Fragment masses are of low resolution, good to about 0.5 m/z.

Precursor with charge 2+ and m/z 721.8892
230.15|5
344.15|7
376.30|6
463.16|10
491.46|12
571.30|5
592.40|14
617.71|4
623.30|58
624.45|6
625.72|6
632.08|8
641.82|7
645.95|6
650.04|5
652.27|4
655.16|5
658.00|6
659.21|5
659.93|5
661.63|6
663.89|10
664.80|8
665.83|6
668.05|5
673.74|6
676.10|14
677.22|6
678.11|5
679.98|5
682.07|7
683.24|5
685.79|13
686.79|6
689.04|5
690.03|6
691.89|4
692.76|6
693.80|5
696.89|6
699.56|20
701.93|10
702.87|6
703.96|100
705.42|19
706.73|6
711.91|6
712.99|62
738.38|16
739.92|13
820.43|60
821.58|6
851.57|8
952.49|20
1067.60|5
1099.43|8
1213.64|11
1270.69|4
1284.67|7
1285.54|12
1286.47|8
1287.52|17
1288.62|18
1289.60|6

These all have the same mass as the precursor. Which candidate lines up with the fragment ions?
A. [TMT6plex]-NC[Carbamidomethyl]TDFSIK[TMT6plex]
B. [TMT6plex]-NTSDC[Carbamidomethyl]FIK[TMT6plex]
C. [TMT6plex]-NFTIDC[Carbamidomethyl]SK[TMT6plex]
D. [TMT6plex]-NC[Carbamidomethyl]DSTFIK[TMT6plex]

Choice C, [TMT6plex]-NFTIDC[Carbamidomethyl]SK[TMT6plex].

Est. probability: 99%
Interpreted peaks: b1 at 344.15, y1 at 376.30, y2 or a2 at 463.16, b2 at 491.46, b3 at 592.40, y3 at 623.30, y3 13C at 624.45, b4 at 705.42, p-H2O++ at 712.99, y4 at 738.38, b5 at 820.43, b5 13C at 821.58, y5 at 851.57, y6 at 952.49, b7 at 1067.60, y7 at 1099.43